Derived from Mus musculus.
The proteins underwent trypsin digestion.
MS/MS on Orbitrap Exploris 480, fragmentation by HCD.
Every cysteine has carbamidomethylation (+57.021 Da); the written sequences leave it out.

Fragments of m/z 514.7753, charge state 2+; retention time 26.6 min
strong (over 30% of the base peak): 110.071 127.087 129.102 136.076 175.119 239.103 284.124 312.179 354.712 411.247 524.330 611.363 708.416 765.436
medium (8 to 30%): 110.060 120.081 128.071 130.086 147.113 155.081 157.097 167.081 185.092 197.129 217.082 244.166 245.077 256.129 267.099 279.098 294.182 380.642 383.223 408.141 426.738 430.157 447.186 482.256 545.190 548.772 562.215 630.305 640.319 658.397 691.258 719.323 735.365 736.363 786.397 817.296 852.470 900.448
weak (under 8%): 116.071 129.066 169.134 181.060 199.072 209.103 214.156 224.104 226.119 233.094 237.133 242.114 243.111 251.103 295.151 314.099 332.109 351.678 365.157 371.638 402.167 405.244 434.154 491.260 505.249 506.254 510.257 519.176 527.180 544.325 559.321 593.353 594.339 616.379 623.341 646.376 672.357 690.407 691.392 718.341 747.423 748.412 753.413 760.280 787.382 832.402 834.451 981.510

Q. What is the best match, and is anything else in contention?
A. KNYLTDFK (very high, 99%)

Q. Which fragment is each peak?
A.
imm(Y)	136.076
y1-H2O	129.102
y2	294.182
y1	147.113
imm(F)	120.081
y7	900.448
b6	735.365
y1-NH3	130.086
y5	623.341
b2-NH3	226.119
b6-NH3	718.341
y4	510.257

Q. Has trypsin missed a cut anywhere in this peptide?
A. Count: 1. Location: after K1.

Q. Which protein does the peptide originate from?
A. Testis-expressed protein 10 (Tex10, Q3URQ0), residues 384 to 391.

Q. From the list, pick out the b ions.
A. b6.